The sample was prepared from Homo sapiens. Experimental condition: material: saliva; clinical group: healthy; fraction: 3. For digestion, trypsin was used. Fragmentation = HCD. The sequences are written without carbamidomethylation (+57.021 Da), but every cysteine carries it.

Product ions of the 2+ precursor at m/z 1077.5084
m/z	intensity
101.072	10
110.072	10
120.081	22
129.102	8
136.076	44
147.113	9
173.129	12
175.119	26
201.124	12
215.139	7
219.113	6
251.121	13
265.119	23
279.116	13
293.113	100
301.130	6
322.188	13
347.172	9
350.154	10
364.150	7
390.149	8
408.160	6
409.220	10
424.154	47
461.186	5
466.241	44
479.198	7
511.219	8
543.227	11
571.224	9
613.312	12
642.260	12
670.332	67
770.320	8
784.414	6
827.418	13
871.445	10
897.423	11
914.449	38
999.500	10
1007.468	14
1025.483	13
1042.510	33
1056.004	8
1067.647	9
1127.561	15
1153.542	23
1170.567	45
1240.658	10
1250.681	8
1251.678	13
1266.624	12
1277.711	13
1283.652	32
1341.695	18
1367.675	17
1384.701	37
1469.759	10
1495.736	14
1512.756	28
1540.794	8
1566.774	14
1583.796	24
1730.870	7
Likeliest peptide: YEMFAQTLQQSR(+0.98)GFGSFR
Certainty: 99%
Runners-up: none close
Mods: citrullination on R12
Formula: C96H140N26O29S
Monoisotopic mass: 2153.0000 Da
Precursor mass error: +1.0 ppm
Explained intensity: 79%
Bond coverage: 16 of 17
Source protein: Transitional endoplasmic reticulum ATPase (VCP, P55072)
Location: 755-772
Taxon: Homo sapiens
Matched peaks: 101.072 [Q immonium]; 120.081 [F immonium]; 136.076 [Y immonium]; 175.119 [y1+]; 215.139 [internal TL]; 219.113 [internal FA]; 251.121 [internal MF-CO]; 265.119 [a2+]; 279.116 [internal MF]; 293.113 [b2+]; 322.188 [y2+]; 347.172 [internal FAQ]; 350.154 [internal MFA]; 390.149 [internal EMF-H2O]; 408.160 [internal EMF]; 409.220 [y3+]; 424.154 [b3+]; 466.241 [y4+]; 479.198 [internal EMFA]; 543.227 [a4+]; 571.224 [b4+]; 613.312 [y5+]; 642.260 [b5+]; 670.332 [y6+]; 770.320 [b6+]; 827.418 [y7+]; 897.423 [y8-NH3+]; 914.449 [y8+]; 1025.483 [y9-NH3+]; 1042.510 [y9+]; 1153.542 [y10-NH3+]; 1170.567 [y10+]; 1266.624 [y11-NH3+]; 1283.652 [y11+]; 1367.675 [y12-NH3+]; 1384.701 [y12+]; 1495.736 [y13-NH3+]; 1512.756 [y13+]; 1566.774 [y14-NH3+]; 1583.796 [y14+]; 1730.870 [y15+]